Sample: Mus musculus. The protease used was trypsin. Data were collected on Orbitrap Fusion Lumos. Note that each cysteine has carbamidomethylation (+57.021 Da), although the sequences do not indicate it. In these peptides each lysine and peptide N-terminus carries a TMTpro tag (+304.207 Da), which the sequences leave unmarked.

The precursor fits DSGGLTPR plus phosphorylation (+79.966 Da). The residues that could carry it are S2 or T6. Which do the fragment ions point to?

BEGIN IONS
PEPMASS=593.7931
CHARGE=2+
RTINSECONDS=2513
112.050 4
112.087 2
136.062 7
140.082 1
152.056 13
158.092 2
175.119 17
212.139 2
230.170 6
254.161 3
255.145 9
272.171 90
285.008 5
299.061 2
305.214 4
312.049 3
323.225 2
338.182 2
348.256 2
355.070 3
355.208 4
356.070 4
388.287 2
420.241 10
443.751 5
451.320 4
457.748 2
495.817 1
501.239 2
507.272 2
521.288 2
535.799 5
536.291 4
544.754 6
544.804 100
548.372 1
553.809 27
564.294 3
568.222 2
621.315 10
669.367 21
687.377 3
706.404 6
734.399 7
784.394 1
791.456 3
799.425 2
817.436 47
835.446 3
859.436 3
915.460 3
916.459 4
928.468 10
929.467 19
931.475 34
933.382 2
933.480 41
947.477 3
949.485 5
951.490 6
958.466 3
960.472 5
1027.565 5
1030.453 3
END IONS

Judged by b3 at 564.294, b4 at 621.315 and b5 at 734.399, the fit is to T6 and not to S2. The peptide is DSGGLT[Phospho]PR, with the modification on T6.

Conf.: 99%
Annotated peaks: 175.119 [y1]; 272.171 [y2]; 420.241 [b1]; 507.272 [b2]; 564.294 [b3]; 621.315 [b4]; 734.399 [b5]; 158.092 [y1-NH3]; 254.161 [y2-H2O]; 255.145 [y2-NH3]; 355.208 [y3-H3PO4]; 669.367 [y7-H3PO4]; 817.436 [b6-H3PO4]; 706.404 [a5]; 544.804 [precursor-H3PO4++]; 112.087 [Imm-R-NH3]; 305.214 [whole tag]